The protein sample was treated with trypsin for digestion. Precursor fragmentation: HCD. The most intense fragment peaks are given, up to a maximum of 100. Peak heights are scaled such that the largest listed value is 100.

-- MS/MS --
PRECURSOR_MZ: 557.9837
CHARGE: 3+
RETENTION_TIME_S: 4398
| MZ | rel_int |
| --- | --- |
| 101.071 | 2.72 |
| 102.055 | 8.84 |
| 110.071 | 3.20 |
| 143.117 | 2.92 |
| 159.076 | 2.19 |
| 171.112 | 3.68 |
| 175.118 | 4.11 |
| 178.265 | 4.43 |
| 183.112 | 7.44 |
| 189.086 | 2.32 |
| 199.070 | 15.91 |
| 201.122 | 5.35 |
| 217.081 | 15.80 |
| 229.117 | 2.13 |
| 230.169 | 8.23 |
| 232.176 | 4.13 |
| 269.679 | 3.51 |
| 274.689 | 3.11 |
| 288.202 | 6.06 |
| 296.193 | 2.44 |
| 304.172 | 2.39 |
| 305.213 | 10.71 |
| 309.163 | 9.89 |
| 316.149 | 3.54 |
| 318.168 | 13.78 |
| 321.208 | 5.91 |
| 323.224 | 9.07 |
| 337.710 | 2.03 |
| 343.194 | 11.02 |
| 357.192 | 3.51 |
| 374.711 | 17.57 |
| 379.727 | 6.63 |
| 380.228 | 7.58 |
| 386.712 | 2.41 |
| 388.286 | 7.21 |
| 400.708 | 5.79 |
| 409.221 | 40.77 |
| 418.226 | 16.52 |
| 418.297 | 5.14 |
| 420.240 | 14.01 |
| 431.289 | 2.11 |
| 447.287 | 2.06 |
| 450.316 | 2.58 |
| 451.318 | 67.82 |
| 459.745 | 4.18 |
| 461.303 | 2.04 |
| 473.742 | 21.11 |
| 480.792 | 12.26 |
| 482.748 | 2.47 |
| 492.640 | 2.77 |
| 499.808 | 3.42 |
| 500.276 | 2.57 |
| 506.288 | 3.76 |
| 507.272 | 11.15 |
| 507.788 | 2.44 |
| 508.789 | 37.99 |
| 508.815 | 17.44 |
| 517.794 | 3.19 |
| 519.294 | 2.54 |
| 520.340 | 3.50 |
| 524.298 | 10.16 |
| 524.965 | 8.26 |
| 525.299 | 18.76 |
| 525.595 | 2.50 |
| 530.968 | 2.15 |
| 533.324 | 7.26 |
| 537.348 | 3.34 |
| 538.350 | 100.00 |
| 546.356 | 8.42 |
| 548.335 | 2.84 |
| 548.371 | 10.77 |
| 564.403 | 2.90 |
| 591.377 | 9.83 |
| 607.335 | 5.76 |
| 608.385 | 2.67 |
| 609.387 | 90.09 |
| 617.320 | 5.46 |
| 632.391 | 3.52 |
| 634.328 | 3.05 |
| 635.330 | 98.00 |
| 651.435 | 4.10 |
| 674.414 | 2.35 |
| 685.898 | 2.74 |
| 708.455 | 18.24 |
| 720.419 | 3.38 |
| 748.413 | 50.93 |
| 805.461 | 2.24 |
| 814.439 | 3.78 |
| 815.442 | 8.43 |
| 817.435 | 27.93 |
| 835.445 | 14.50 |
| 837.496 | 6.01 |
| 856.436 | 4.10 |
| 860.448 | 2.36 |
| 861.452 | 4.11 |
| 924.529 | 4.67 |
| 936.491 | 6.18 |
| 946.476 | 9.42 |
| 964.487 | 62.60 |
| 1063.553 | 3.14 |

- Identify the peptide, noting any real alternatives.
  1) (tmtpro)-DSQLSEVASK(tmtpro) [almost certain]

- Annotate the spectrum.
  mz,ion
101.071,imm(Q)
102.055,imm(E)
143.117,internal VA-CO
159.076,internal AS
171.112,internal VA
183.112,internal LS-H2O
189.086,internal SE-CO
199.070,internal SE-H2O
201.122,internal LS
217.081,internal SE
229.117,internal EV
269.679,y2(2+)
296.193,y3-H2O(2+)
305.213,cleaved tag
316.149,internal SEV
420.240,b1
451.318,y1
507.272,b2
520.340,y2-H2O
538.350,y2
591.377,y3-H2O
607.335,a3
609.387,y3
617.320,b3-H2O
635.330,b3
708.455,y4
720.419,a4
748.413,b4
817.435,b5-H2O
835.445,b5
837.496,y5
924.529,y6
936.491,a6
946.476,b6-H2O
964.487,b6
1063.553,b7

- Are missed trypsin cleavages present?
  Missed cleavages: none.